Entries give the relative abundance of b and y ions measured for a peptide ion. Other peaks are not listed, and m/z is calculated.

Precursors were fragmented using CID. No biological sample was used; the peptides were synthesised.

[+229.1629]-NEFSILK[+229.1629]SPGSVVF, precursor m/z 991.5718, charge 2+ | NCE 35
344.213	4	b1
473.256	11	b2
605.329	7	y6
620.324	8	b3
645.895	18	b7++
689.411	25	b8++
692.361	5	y7
707.356	12	b4
737.937	2	b9++
766.448	14	b10++
809.964	45	b11++
819.969	1	y13++
820.440	13	b5
859.498	54	b12++
909.032	100	b13++
933.524	16	b6
1049.619	13	y8
1162.703	12	y9
1275.787	4	y10
1290.782	17	b7
1362.819	6	y11
1377.814	15	b8
1509.888	5	y12
1638.930	2	y13

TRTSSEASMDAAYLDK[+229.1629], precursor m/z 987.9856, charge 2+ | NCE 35
359.204	8	b3
376.276	61	y1
446.236	6	b4
491.303	12	y2
533.268	6	b5
569.246	1	b11++
578.299	1	y8++
604.387	17	y3
657.334	10	y10++
662.310	29	b6
686.296	3	b13++
721.855	1	y11++
733.348	28	b7
742.838	2	b14++
765.371	3	y12++
767.450	23	y4
800.351	12	b15++
808.887	3	y13++
820.380	20	b8
838.487	15	y5
859.411	12	y14++
909.524	100	y6
937.462	14	y15++
951.420	16	b9
1024.551	18	y7
1066.447	86	b10
1137.484	19	b11
1155.592	14	y8
1208.521	22	b12
1242.624	23	y9
1313.661	24	y10
1371.584	16	b13
1442.703	5	y11
1484.669	9	b14
1529.735	4	y12
1599.696	47	b15
1616.768	14	y13

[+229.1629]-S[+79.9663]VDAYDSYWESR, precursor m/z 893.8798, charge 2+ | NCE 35
611.264	1	b3
682.301	1	b4
827.368	5	y6
845.364	100	b5
960.391	2	b6
1105.458	2	y8
1176.496	4	y9

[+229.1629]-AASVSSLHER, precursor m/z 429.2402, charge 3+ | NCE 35
175.119	24	y1
221.114	28	y3++
277.656	15	y4++
301.207	2	b1
304.162	23	y2
321.172	21	y5++
364.688	49	y6++
372.244	5	b2
414.222	48	y7++
441.220	100	y3
457.738	5	y8++
459.276	44	b3
491.780	19	b8++
493.257	25	y9++
554.305	21	y4
556.301	14	b9++
558.345	48	b4
641.337	26	y5
645.377	14	b5
728.369	26	y6
732.409	14	b6
827.437	2	y7
845.493	6	b7

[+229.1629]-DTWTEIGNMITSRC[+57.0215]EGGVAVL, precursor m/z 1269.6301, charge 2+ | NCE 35
446.245	3	b2
458.297	1	y5
631.332	1	y12++
632.324	7	b3
733.372	8	b4
753.874	3	y14++
862.414	28	b5
867.938	3	b13++
947.953	4	b14++
953.972	2	y18++
960.493	8	y9
975.498	19	b6
1012.474	28	b15++
1032.520	8	b7
1040.985	6	b16++
1047.011	2	y19++
1047.525	9	y10
1069.496	32	b17++
1097.535	5	y20++
1119.030	43	b18++
1146.563	15	b8
1148.573	15	y11
1154.549	100	b19++
1204.083	89	b20++
1277.603	4	b9
1390.687	9	b10
1392.697	7	y13
1491.735	5	b11
1506.740	5	y14
1563.762	25	y15
1578.767	2	b12
1676.846	14	y16
1734.868	2	b13
1805.888	5	y17
1906.936	6	y18

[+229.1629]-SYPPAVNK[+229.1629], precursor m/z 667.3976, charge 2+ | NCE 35
317.202	24	b1
376.276	58	y1
379.242	5	y5++
427.768	32	y6++
480.266	55	b2
490.319	17	y2
509.300	5	y7++
577.318	7	b3
589.387	36	y3
660.424	11	y4
674.371	2	b4
745.408	7	b5
757.477	24	y5
844.477	11	b6
854.530	100	y6
958.520	10	b7
1017.593	16	y7

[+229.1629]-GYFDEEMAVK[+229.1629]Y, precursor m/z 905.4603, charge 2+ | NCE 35
287.192	3	b1
450.255	11	b2
539.339	34	y2
597.323	12	b3
638.407	15	y3
709.445	17	y4
712.350	86	b4
762.368	1	y10++
814.923	100	b10++
840.485	27	y5
841.393	24	b5
969.528	17	y6
970.436	32	b6
1098.570	66	y7
1101.476	20	b7
1172.513	29	b8
1213.597	13	y8
1271.582	28	b9
1360.666	11	y9
1523.729	4	y10

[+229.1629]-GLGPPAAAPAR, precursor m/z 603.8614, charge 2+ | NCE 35
175.119	6	y1
246.156	3	y2
287.192	39	b1
327.190	7	y7++
343.209	16	y3
375.716	2	y8++
400.276	50	b2
414.246	9	y4
457.297	70	b3
485.283	9	y5
554.350	10	b4
556.320	5	y6
653.373	16	y7
722.440	27	b6
750.426	71	y8
793.477	55	b7
807.447	100	y9
864.514	95	b8
920.531	21	y10
961.567	3	b9
1032.604	24	b10

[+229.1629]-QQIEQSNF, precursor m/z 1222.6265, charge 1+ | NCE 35
358.229	9	b1
486.287	44	b2
599.371	49	b3
728.414	84	b4
856.473	100	b5
865.405	2	y7
943.505	58	b6
1057.548	87	b7

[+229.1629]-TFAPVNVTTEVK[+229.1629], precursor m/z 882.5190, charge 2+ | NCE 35
331.218	13	b1
376.276	18	y1
475.344	19	y2
478.286	35	b2
549.323	63	b3
604.387	8	y3
608.361	1	y9++
646.376	3	b4
705.434	13	y4
717.414	4	y11++
745.445	12	b5
806.482	30	y5
859.488	14	b6
905.551	9	y6
958.556	17	b7
1019.593	17	y7
1059.604	8	b8
1118.662	4	y8
1160.651	3	b9
1215.715	100	y9
1286.752	20	y10
1289.694	14	b10
1388.762	13	b11
1433.820	14	y11

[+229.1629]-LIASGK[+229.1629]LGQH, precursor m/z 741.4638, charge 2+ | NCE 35
341.157	3	y3
343.254	16	b1
454.241	3	y4
456.338	15	b2
514.847	5	b6++
527.375	11	b3
570.340	5	y9++
571.389	11	b7++
599.900	14	b8++
614.407	7	b4
663.929	100	b9++
671.429	2	b5
811.499	2	y5
868.520	9	y6
955.552	16	y7
1026.589	22	y8
1028.687	5	b6
1139.673	15	y9
1141.771	4	b7
1198.792	7	b8
1326.851	29	b9

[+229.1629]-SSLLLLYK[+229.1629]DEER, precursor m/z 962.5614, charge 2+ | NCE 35
304.162	23	y2
317.202	5	b1
404.234	23	b2
433.204	50	y3
517.318	37	b3
548.231	17	y4
591.322	2	y7++
630.402	65	b4
647.864	11	y8++
704.406	11	y9++
743.486	70	b5
746.463	20	b9++
760.948	28	y10++
804.464	11	y11++
810.984	15	b10++
856.570	51	b6
875.506	47	b11++
905.489	34	y5
1019.634	15	b7
1068.552	58	y6
1181.636	61	y7
1294.720	58	y8
1376.892	20	b8
1407.804	33	y9
1491.919	100	b9
1520.889	19	y10
1607.921	20	y11
1620.961	45	b10
1750.004	35	b11

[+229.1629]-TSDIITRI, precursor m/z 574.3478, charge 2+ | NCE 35
288.203	1	y2
389.251	2	y3
409.243	1	y7++
418.250	2	b2
502.335	21	y4
508.801	39	b7++
533.277	100	b3
615.419	87	y5
646.361	22	b4
730.446	3	y6
759.445	26	b5
817.478	1	y7
860.493	8	b6